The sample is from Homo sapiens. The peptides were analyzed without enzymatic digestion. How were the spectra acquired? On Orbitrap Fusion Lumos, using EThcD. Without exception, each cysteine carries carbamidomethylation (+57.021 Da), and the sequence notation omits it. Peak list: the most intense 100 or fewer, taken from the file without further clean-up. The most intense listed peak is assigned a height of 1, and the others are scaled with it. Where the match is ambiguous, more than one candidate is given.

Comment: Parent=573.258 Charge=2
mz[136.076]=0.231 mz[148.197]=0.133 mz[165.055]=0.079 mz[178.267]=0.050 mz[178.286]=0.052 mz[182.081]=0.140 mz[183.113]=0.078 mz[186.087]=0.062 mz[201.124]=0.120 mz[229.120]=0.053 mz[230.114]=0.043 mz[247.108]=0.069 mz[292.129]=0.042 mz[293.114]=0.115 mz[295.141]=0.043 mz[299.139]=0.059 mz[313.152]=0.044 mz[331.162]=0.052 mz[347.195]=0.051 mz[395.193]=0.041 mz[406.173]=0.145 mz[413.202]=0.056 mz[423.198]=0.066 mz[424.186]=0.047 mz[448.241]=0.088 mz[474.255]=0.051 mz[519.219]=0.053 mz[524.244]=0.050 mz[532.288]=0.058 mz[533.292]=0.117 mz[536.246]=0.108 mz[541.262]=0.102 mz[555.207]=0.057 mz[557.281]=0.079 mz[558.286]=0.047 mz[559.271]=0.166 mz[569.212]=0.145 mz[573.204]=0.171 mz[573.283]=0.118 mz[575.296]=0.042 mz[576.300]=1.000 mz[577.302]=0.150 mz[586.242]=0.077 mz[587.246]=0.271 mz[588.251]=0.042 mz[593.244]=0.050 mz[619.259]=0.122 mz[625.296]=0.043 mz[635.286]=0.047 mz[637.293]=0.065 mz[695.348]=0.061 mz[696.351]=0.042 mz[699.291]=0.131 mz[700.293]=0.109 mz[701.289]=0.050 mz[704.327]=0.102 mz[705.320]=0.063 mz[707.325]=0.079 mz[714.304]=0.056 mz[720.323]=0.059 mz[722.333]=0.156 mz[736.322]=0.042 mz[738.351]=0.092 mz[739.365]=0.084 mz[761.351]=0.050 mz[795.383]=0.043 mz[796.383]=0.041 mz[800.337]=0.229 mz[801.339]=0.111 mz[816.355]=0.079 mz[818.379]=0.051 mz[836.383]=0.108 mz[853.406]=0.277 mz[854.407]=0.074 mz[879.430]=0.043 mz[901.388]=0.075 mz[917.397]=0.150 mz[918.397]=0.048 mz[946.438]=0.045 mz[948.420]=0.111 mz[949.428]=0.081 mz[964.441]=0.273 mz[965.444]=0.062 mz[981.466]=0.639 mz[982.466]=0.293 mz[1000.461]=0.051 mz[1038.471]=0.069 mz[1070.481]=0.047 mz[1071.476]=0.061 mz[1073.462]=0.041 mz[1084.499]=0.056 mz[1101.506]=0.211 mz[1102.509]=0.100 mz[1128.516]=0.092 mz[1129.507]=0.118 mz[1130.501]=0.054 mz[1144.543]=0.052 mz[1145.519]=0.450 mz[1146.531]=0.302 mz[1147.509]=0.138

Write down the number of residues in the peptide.
A total of 10 residues.

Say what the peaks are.
y1 +Y = 182.081, y4 +GGQ = 424.186, y5 +Y = 587.246, y7 +TQ = 816.355, y8 +T = 917.397, z6 = 699.291, z7 +T = 800.337, z8 +T = 901.388, z9 +V = 1000.461, b2 +EV = 229.120, b5 +TTQ = 559.271, b6 +Y = 722.333, b8 +GG = 836.383, b9 +Q = 964.441, c3 +EVT = 347.195, c4 +T = 448.241, c5 +Q = 576.300, c6 +Y = 739.365, c8 +GG = 853.406, c9 +Q = 981.466, y2-H2O = 292.129, y2-NH3 = 293.114, y4-H2O = 406.173, z6+H = 700.293, z7+H = 801.339, b4-H2O = 413.202, b5-H2O = 541.262, b6-H2O = 704.327, b6-NH3 = 705.320, b7-H2O = 761.351, b8-H2O = 818.379, b9-H2O = 946.438, c5-H = 575.296, c7-H = 795.383, a2 = 201.124, p = 1145.519, int. GQ = 186.087, int. TQ = 230.114, int. TTQ-H2O = 313.152, int. TTQ = 331.162, Y immonium = 136.076, c5 M+1 = 577.302, y5 M+1 = 588.251, c7-H M+1 = 796.383, c8 M+1 = 854.407, y8 M+1 = 918.397, b9 M+1 = 965.444, c9 M+1 = 982.466, p M+1 = 1146.531

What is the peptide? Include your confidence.
EVTTQYGGQY
Match confidence: secure, 99%

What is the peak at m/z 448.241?
The peak at m/z 448.241 is c4: the first 4 residues (EVTT), charge 1+.